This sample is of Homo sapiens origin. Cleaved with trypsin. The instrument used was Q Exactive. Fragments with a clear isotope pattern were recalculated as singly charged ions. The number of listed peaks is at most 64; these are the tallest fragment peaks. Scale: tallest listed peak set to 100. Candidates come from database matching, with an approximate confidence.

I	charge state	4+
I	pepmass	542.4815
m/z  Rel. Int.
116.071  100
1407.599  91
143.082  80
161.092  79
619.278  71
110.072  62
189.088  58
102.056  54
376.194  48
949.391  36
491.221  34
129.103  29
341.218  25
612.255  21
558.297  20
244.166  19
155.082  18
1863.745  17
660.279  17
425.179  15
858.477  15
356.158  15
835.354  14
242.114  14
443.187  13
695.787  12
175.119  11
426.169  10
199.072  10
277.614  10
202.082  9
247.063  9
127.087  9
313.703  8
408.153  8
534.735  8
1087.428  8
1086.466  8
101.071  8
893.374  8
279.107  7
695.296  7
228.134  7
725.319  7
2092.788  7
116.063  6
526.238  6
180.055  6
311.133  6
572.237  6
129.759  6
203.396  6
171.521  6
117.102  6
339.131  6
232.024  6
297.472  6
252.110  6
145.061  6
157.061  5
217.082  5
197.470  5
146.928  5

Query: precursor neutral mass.
The expression (m/z − 1.00728) × 4 evaluates to 2165.897 Da.

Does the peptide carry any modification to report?
No, none.

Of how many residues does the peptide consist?
Number of residues: 21.

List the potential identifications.
- STPGSNSEPSHHNSEGADNSR (0.99)

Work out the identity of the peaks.
1407.599 y13
161.092 a2
619.278 y6
110.072 imm(H)
189.088 b2
102.056 imm(E)
376.194 y3
949.391 y9
491.221 y4
612.255 y11²⁺
155.082 int(PG)
1863.745 y18-H2O
660.279 y19³⁺
356.158 int(PGSN)
835.354 y8
242.114 int(PGS)
443.187 int(PGSNS)
695.787 y13-NH3²⁺
175.119 y1
199.072 int(SE-H2O)
202.082 int(SN)
127.087 int(PG-CO)
534.735 y10-H2O²⁺
1086.466 y10
695.296 y13-H2O²⁺
252.110 int(HN)
145.061 int(GS)
217.082 int(SE)

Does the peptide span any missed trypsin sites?
Missed cleavages: none.

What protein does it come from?
AF4/FMR2 family member 4 (AFF4, Q9UHB7), residues 405 to 425.